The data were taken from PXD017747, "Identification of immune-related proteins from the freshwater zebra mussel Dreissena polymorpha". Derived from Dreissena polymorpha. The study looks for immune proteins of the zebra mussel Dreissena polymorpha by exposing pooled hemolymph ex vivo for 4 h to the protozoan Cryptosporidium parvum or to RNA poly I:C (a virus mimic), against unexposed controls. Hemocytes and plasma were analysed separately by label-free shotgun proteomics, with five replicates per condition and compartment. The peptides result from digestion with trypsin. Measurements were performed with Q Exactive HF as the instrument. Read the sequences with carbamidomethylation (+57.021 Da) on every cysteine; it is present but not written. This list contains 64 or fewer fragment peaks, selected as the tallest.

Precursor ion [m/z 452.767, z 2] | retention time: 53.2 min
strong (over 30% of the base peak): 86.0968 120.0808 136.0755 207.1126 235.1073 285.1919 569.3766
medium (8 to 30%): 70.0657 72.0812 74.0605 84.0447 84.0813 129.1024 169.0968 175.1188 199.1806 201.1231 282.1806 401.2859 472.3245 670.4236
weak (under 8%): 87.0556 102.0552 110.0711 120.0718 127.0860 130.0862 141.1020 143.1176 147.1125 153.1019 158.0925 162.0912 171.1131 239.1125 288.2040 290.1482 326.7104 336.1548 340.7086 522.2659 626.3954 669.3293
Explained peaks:
70.0657,imm P
74.0605,imm T
86.0968,imm L/I
120.0808,imm F
141.1020,internal-PA-CO
158.0925,y1-NH3
169.0968,internal-PA
175.1188,y1
207.1126,a2
235.1073,b2
282.1806,internal-PAL
285.1919,y5²⁺
288.2040,y2
326.7104,y6-H2O²⁺
336.1548,b3
401.2859,y3
472.3245,y4
569.3766,y5
670.4236,y6
Peptide: SFTPALIR
Certainty: very high
PTMs: none
Share of listed intensity explained: 74%
Backbone bonds with an ion: 6 of 7
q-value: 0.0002
Precursor neutral mass: 903.519 Da
Stretches of unproven order: S1-F2